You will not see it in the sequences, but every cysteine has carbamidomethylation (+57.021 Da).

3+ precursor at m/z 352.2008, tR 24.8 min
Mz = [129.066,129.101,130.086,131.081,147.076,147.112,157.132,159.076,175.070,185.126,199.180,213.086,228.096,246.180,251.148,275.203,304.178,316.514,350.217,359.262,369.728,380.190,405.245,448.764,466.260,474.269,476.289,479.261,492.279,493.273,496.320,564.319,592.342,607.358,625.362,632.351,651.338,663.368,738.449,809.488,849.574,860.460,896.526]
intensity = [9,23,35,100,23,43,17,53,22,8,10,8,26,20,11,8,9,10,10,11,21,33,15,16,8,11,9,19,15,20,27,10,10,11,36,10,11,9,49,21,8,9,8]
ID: ASSALEHLVK - 99%
Mods: none
Calculated monoisotopic mass: 1053.5819 Da
Mass error: -1.2 ppm
Intensity explained: 83%
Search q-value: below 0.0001
Taxon: Caenorhabditis elegans
Precursor neutral mass: 1053.581 Da
Interpreted peaks:
a2: 131.081
b2: 159.076
y6: 738.449
y1: 147.112
y5: 625.362
y1-17: 130.086
internal-LEH: 380.190
y4: 496.320
b3-18: 228.096
internal-SS-28: 147.076
y1-18: 129.101
internal-SS: 175.070
y7: 809.488
y6^2: 369.728
internal-LEHL: 493.273
y2: 246.180
internal-EHLV: 479.261
internal-AL-28: 157.132
y8^2: 448.764
y7^2: 405.245
y9^2: 492.279
y3: 359.262
y5-18: 607.358
internal-HL: 251.148
internal-HLV: 350.217
y5-18^2: 304.178
y8: 896.526
internal-AL: 185.126

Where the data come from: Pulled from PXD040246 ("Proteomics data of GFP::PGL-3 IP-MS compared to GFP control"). Source organism: Caenorhabditis elegans. Digestion enzyme: trypsin. MS instrument: Orbitrap Exploris 480 | fragmentation: HCD.